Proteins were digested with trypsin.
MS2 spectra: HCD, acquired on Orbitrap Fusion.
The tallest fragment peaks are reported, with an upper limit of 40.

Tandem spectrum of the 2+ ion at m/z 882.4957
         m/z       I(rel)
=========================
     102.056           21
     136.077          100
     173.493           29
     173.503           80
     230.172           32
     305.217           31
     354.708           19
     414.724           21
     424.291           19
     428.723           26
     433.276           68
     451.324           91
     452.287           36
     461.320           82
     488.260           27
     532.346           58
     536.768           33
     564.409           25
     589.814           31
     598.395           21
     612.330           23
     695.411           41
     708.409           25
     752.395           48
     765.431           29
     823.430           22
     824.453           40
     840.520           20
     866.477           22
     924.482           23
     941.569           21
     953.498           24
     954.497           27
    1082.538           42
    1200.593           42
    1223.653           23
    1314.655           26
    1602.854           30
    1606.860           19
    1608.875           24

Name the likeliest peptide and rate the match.
#1 (tmtpro)-FANDATFEIK(tmtpro) (confidence 0.99)

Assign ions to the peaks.
102.06 Imm-E | 305.22 tag ion | 424.29 a1 | 451.32 y1 | 452.29 b1 | 564.41 y2 | 752.40 b4 | 823.43 b5 | 840.52 y4 | 924.48 b6 | 941.57 y5 | 1200.59 b8